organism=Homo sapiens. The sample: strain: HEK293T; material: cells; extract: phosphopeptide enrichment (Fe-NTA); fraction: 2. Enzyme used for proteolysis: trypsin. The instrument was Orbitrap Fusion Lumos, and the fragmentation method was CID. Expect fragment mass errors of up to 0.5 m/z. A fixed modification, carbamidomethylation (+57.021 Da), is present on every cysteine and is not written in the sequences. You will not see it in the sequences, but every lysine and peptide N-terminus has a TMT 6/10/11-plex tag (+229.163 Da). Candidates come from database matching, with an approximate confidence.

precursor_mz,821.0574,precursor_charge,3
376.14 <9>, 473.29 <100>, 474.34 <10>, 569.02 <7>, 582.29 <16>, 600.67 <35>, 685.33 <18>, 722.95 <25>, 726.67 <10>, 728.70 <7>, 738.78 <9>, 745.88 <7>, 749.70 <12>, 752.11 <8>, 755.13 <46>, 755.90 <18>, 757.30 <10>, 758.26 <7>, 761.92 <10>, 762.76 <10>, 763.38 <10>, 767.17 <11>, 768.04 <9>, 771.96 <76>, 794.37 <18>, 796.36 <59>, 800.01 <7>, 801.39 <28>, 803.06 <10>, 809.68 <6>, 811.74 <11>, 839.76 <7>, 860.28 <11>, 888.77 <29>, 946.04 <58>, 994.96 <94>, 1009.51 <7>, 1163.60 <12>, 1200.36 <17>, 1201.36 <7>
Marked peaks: 376.14 = y1, 473.29 = y2, 474.34 = y2 13C, 582.29 = y9^2+, 600.67 = b8-H3PO4^2+, 685.33 = y4, 726.67 = b10^2+ or b11-H3PO4^2+, 801.39 = y12^2+, 809.68 = y13-H3PO4^2+, 860.28 = b5, 888.77 = b13^2+ or b14-H3PO4^2+, 946.04 = b15-H3PO4^2+, 994.96 = b15^2+, 1009.51 = y7, 1163.60 = y9, 1200.36 = b8-H3PO4, 1201.36 = b8-H3PO4 13C
Sequence: QEEEDRDS[Phospho]PGPQVPDPK
Confidence: 99%
Could also be: none
Modified residues: phosphorylation on S8; Molecular formula: C95[13C]8H164N25[15N]2O40P; Calculated mass: 2460.1576 Da; Error: -2.9 ppm; Intensity explained: 54%; Backbone bonds with an ion: 6 of 16; Protein: Pleckstrin homology-like domain family B member 3 (PHLDB3, Q6NSJ2); Residues: 247-263; Measured neutral mass: 2460.150 Da; Residues whose order the peaks leave open: Q1-D5, R6-S8, P9-G10, P11-V13, P14-D15